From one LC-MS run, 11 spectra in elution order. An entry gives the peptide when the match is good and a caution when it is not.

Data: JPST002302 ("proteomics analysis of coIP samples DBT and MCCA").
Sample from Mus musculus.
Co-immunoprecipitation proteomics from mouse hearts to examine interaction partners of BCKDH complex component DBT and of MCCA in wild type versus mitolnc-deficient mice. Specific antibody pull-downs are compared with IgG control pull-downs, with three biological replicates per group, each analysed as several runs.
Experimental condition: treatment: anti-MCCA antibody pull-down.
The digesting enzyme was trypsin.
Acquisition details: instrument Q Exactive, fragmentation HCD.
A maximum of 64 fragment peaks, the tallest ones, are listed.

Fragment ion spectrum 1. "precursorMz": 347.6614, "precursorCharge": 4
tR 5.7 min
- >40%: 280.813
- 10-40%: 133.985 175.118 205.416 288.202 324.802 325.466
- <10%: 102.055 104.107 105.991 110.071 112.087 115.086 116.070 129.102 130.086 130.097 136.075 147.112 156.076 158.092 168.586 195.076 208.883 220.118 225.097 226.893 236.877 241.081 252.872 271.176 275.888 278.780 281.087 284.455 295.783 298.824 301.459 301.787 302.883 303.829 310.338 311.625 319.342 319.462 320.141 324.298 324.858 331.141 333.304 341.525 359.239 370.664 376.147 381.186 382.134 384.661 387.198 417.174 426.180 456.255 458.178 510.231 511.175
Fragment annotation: 175.118 = y1+ +R | 288.202 = y2+ +L | 359.239 = y3+ +A | 381.186 = b3+ +KN[Deamidated]H | 510.231 = b4+ +E | 320.141 = b5++ +E | 384.661 = b6++ +E | 458.178 = b7++ +M[Oxidation] | 158.092 = y1-NH3+ | 271.176 = y2-NH3+ | 456.255 = y4-NH3+ | 311.625 = b5-NH3++ | 376.147 = b6-NH3++ | 382.134 = internal N[Deamidated]HE | 511.175 = internal N[Deamidated]HEE | 102.055 = imm E | 110.071 = imm H | 112.087 = imm R-NH3
Likeliest peptide: KN[Deamidated]HEEEM[Oxidation]NALR
Reliability: confident
Modified residues: deamidation on N2 and oxidation on M7
Explained intensity: 30%
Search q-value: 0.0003
Observed mass: 1386.616 Da
Order not shown by the fragments: K1-H3

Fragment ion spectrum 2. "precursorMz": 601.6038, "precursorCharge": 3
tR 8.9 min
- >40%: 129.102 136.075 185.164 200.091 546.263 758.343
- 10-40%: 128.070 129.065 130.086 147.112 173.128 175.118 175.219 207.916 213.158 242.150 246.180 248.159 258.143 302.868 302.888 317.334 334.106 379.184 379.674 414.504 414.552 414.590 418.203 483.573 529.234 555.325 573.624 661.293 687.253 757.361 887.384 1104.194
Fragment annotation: 175.118 = y1+ +R | 418.203 = y4+ +GGQ[Deamidated] | 546.263 = y5+ +Q | 661.293 = y6+ +D | 758.343 = y7+ +P | 379.674 = y7++ | 887.384 = y8+ +E | 213.158 = b2+ +LV | 529.234 = y5-NH3+ | 185.164 = a2+ | 334.106 = internal GEM[Oxidation]
Likeliest peptide: LVAGEM[Oxidation]GQNEPDQGGQ[Deamidated]R
Reliability: probable
Modified residues: oxidation on M6 and deamidation on Q16
Explained intensity: 38%
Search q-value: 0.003
Protein's organism: Mus musculus
Observed mass: 1801.790 Da
Order not shown by the fragments: L1-V2, A3-N9, G14-Q16

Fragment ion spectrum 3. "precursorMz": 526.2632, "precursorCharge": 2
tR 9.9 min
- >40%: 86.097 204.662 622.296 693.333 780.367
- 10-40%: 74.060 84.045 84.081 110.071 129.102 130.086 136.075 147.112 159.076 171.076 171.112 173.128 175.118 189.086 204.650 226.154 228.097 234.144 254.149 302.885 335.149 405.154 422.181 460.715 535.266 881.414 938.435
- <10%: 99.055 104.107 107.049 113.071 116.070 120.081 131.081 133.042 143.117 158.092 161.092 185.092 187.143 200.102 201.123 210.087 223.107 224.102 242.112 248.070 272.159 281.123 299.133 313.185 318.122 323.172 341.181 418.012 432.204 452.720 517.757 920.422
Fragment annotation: 175.118 = y1+ +R | 335.149 = y2+ +C[Carbamidomethyl] | 422.181 = y3+ +S | 535.266 = y4+ +I | 622.296 = y5+ +S | 693.333 = y6+ +A | 780.367 = y7+ +S | 881.414 = y8+ +T | 938.435 = y9+ +G | 171.112 = b2+ +LG | 272.159 = b3+ +T | 158.092 = y1-NH3+ | 318.122 = y2-NH3+ | 405.154 = y3-NH3+ | 432.204 = y8-H2O++ | 920.422 = y9-H2O+ | 460.715 = y9-H2O++ | 254.149 = b3-H2O+ | 341.181 = b4-H2O+ | 143.117 = a2+ | 131.081 = internal GT-CO | 159.076 = internal GT | 161.092 = internal TS-CO | 171.076 = internal TS-H2O | 173.128 = internal SI-CO | 189.086 = internal TS | 201.123 = internal SI | 248.070 = internal SC[Carbamidomethyl] | 74.060 = imm T | 86.097 = imm L/I | 133.042 = imm C(cam)
Likeliest peptide: LGTSASISC[Carbamidomethyl]R
Reliability: confident
Modified residues: carbamidomethylation on C9
Explained intensity: 62%
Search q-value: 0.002
Observed mass: 1050.512 Da
Peptide ends: one end was not made by the enzyme
Order not shown by the fragments: none

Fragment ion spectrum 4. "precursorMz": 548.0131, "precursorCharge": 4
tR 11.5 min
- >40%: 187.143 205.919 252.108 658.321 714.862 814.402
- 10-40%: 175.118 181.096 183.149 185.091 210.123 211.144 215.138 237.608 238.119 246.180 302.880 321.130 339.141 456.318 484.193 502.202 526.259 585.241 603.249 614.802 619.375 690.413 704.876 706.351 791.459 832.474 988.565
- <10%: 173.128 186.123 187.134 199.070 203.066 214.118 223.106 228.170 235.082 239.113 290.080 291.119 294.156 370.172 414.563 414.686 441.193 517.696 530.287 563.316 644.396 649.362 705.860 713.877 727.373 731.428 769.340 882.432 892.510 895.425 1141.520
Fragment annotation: 246.180 = y2+ +VK | 456.318 = y4+ +PI | 644.396 = y6+ +TS | 731.428 = y7+ +S | 832.474 = y8+ +T | 988.565 = y9+ +K[Formyl] | 563.316 = y10++ +H | 649.362 = y12++ +AT | 713.877 = y13++ +E | 252.108 = b2+ +HN | 339.141 = b3+ +S | 502.202 = b4+ +Y | 603.249 = b5+ +T | 228.170 = y2-H2O+ | 704.876 = y13-H2O++ | 235.082 = b2-NH3+ | 321.130 = b3-H2O+ | 484.193 = b4-H2O+ | 585.241 = b5-H2O+
Likeliest peptide: HNSYTC[Carbamidomethyl]EATHK[Formyl]TSTSPIVK
Reliability: probable
Modified residues: carbamidomethylation on C6 and formylation on K11
Explained intensity: 25%
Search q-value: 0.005
Observed mass: 2188.023 Da
Order not shown by the fragments: H1-N2, A8-T9, T14-S15, P16-I17, V18-K19

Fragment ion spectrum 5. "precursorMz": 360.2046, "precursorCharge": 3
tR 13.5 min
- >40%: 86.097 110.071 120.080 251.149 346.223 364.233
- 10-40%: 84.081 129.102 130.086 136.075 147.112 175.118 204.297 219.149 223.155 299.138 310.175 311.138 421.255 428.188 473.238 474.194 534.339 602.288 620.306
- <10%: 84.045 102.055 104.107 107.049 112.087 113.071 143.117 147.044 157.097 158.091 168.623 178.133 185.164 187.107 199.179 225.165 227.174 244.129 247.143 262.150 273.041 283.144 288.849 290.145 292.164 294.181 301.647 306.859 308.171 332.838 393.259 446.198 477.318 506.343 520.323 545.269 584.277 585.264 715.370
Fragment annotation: 175.118 = y1+ +R | 290.145 = y2+ +D | 446.198 = y4+ +S[Dehydrated]S | 545.269 = y5+ +V | 602.288 = y6+ +G | 301.647 = y6++ | 715.370 = y7+ +I | 251.149 = b2+ +HL | 364.233 = b3+ +I | 477.318 = b4+ +I | 534.339 = b5+ +G | 158.091 = y1-NH3+ | 428.188 = y4-H2O+ | 584.277 = y6-H2O+ | 585.264 = y6-NH3+ | 346.223 = b3-H2O+ | 223.155 = a2+ | 506.343 = a5+ | 129.102 = internal GV-CO | 157.097 = internal GV | 199.179 = internal LI-CO | 227.174 = internal LI | 86.097 = imm L/I | 110.071 = imm H | 112.087 = imm R-NH3
Likeliest peptide: HLIIGVS[Dehydrated]SDR
Reliability: possible
Alternative assignments: HLIIGVSS[Dehydrated]DR (possible)
Protein's organism: Mus musculus
Observed mass: 1077.592 Da

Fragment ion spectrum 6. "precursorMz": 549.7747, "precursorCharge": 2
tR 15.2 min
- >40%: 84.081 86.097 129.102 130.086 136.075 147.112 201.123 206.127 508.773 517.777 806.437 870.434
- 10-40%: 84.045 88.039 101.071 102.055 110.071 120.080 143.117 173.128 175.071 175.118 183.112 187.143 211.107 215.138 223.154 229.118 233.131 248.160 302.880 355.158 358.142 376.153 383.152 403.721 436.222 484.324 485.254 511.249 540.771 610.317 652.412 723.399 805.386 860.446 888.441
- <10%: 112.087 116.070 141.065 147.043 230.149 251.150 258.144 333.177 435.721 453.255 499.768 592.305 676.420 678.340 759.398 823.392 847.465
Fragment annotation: 147.112 = y1+ +K | 355.158 = y3+ +GE[Cation:Na] | 511.249 = y5+ +GV | 610.317 = y6+ +V | 723.399 = y7+ +I | 870.434 = y8+ +M[Oxidation] | 435.721 = y8++ | 485.254 = y9++ +V | 229.118 = b2+ +EV | 376.153 = b3+ +M[Oxidation] | 129.102 = y1-H2O+ | 130.086 = y1-NH3+ | 592.305 = y6-H2O+ | 806.437 = y8-CH4SO+ | 403.721 = y8-CH4SO++ | 453.255 = y9-CH4SO++ | 211.107 = b2-H2O+ | 358.142 = b3-H2O+ | 888.441 = b9-CH4SO+ | 102.055 = a1+ | 201.123 = a2+ | 517.777 = prec-CH4SO++ | 540.771 = prec-H2O++ | 84.045 = imm E-H2O | 84.081 = imm K-NH3 | 86.097 = imm L/I
Likeliest peptide: EVM[Oxidation]IVGVGEK, carrying a sodium ion in place of a proton (+21.982 Da) at an undetermined site
Reliability: probable
Protein's organism: Mus musculus
Observed mass: 1097.535 Da

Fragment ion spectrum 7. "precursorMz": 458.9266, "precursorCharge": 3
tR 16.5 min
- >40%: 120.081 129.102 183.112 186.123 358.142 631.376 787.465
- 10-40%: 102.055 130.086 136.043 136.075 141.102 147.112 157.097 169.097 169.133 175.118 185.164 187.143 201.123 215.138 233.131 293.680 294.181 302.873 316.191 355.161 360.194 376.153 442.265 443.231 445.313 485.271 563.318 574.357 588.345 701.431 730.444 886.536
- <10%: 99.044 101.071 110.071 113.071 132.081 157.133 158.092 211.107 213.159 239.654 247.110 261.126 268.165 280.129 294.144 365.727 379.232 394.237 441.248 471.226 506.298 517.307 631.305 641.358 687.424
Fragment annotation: 147.112 = y1+ +K | 445.313 = y3+ +K[Carbamidomethyl]I | 574.357 = y4+ +E | 631.376 = y5+ +G | 316.191 = y5++ | 730.444 = y6+ +V | 365.727 = y6++ | 787.465 = y7+ +G | 394.237 = y7++ | 886.536 = y8+ +V | 376.153 = b3+ +EVM[Oxidation] | 129.102 = y1-H2O+ | 130.086 = y1-NH3+ | 211.107 = b2-H2O+ | 358.142 = b3-H2O+ | 471.226 = b4-H2O+ | 102.055 = a1+ | 201.123 = a2+ | 360.194 = internal VM[Oxidation]I | 485.271 = internal GEK[Carbamidomethyl]I
Likeliest peptide: EVM[Oxidation]IVGVGEK[Carbamidomethyl]IK
Reliability: likely
Observed mass: 1373.758 Da

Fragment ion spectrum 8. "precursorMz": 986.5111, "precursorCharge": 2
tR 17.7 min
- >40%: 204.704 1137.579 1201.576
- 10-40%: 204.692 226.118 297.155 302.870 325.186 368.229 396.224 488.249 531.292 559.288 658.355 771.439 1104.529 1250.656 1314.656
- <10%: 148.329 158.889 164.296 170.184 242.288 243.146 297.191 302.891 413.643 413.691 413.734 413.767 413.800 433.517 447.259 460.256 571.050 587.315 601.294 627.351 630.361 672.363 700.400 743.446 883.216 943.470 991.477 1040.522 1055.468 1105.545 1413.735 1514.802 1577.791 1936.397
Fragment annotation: 991.477 = y8+ | 1104.529 = y9+ +P[Oxidation] | 1201.576 = y10+ +P | 601.294 = y10++ | 1314.656 = y11+ +L | 1413.735 = y12+ +V | 297.155 = b3+ +APQ | 396.224 = b4+ +V | 559.288 = b5+ +Y | 658.355 = b6+ +V | 771.439 = b7+ +L | 368.229 = a4+ | 531.292 = a5+ | 630.361 = a6+ | 743.446 = a7+ | 325.186 = internal PQV | 488.249 = internal PQVY | 587.315 = internal PQVYV | 700.400 = internal PQVYVL
Likeliest peptide: APQVYVLPP[Oxidation]PEEEMTKK
Reliability: unlikely
Alternative assignments: APQVYVLPPPEEEM[Oxidation]TKK (unlikely)
Observed mass: 1971.008 Da

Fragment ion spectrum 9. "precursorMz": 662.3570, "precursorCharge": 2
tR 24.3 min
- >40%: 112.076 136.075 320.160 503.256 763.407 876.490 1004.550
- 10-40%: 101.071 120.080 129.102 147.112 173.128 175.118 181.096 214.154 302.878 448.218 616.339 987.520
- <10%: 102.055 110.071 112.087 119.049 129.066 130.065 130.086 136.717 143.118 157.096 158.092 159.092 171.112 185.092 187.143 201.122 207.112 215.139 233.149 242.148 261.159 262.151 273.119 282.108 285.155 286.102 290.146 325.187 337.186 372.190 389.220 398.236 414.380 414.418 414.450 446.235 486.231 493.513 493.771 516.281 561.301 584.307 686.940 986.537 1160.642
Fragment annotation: 175.118 = y1+ +R | 290.146 = y2+ +D | 446.235 = y4+ +GV | 503.256 = y5+ +G | 616.339 = y6+ +L | 763.407 = y7+ +F | 876.490 = y8+ +I | 1004.550 = y9+ +Q | 1160.642 = y10+ +K[Formyl] | 320.160 = b2+ +YK[Formyl] | 448.218 = b3+ +Q | 561.301 = b4+ +I | 158.092 = y1-NH3+ | 273.119 = y2-NH3+ | 372.190 = y3-NH3+ | 486.231 = y5-NH3+ | 986.537 = y9-H2O+ | 987.520 = y9-NH3+ | 493.771 = y9-H2O++ | 129.102 = internal GV-CO | 143.118 = internal LG-CO | 157.096 = internal GV | 171.112 = internal LG | 214.154 = internal QI-CO | 242.148 = internal QI | 261.159 = internal IF | 285.155 = internal K[Formyl]Q | 389.220 = internal QIF | 398.236 = internal K[Formyl]QI | 101.071 = imm Q | 112.087 = imm R-NH3 | 120.080 = imm F | 136.075 = imm Y
Likeliest peptide: YK[Formyl]QIFLGGVDR
Reliability: probable
Modified residues: formylation on K2
Explained intensity: 73%
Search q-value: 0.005
Protein's organism: Mus musculus
Observed mass: 1322.699 Da
Order not shown by the fragments: G8-V9

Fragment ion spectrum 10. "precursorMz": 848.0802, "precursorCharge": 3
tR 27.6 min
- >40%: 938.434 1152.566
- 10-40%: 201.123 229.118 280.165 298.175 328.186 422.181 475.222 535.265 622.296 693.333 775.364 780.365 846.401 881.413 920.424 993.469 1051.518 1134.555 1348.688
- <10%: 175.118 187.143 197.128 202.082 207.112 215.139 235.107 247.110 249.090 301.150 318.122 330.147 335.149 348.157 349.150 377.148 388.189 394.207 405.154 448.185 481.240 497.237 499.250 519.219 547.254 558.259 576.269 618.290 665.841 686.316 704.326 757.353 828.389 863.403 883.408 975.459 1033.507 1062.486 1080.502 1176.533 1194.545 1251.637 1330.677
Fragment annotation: 175.118 = y1+ +R | 335.149 = y2+ +C[Carbamidomethyl] | 422.181 = y3+ +S | 535.265 = y4+ +I | 622.296 = y5+ +S | 693.333 = y6+ +A | 780.365 = y7+ +S | 881.413 = y8+ +T | 938.434 = y9+ +G | 1051.518 = y10+ +L | 1152.566 = y11+ +T | 1251.637 = y12+ +V | 1348.688 = y13+ +P | 229.118 = b2+ +DI | 328.186 = b3+ +V | 475.222 = b4+ +M[Oxidation] | 576.269 = b5+ +T | 704.326 = b6+ +Q | 775.364 = b7+ +A | 846.401 = b8+ +A | 993.469 = b9+ +F | 1080.502 = b10+ +S | 1194.545 = b11+ +N | 318.122 = y2-NH3+ | 405.154 = y3-NH3+ | 863.403 = y8-H2O+ | 920.424 = y9-H2O+ | 1033.507 = y10-H2O+ | 1134.555 = y11-H2O+ | 1330.677 = y13-H2O+ | 665.841 = y13-H2O++ | 558.259 = b5-H2O+ | 686.316 = b6-H2O+ | 757.353 = b7-H2O+ | 828.389 = b8-H2O+ | 975.459 = b9-H2O+ | 1062.486 = b10-H2O+ | 1176.533 = b11-H2O+ | 201.123 = a2+ | 187.143 = internal TL-CO | 197.128 = internal PV | 202.082 = internal SN | 207.112 = internal FS-CO | 215.139 = internal TL | 235.107 = internal FS | 247.110 = internal VM[Oxidation] | 249.090 = internal M[Oxidation]T | 280.165 = internal PVT-H2O | 298.175 = internal PVT | 301.150 = internal TQA | 330.147 = internal VM[Oxidation]T-H2O | 348.157 = internal VM[Oxidation]T | 349.150 = internal FSN | 377.148 = internal M[Oxidation]TQ | 448.185 = internal M[Oxidation]TQA
Likeliest peptide: DIVM[Oxidation]TQAAFSNPVTLGTSASISC[Carbamidomethyl]R
Reliability: likely
Observed mass: 2541.219 Da

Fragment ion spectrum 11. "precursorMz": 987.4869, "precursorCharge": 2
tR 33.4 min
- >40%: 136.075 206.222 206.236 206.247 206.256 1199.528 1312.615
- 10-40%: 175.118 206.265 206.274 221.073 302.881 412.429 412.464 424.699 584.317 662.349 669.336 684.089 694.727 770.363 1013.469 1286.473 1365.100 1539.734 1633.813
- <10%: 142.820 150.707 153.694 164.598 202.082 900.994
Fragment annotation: 175.118 = y1+ +R | 669.336 = y4+ +YLW[Dioxidation] | 1013.469 = y7+ +ENT | 1199.528 = y9+ +GE | 1312.615 = y10+ +L | 1539.734 = y12+ +NI | 770.363 = y12++ | 662.349 = b6+ | 136.075 = imm Y
Likeliest peptide: ALYSNILGEENTYLW[Dioxidation]R
Reliability: possible
Observed mass: 1972.959 Da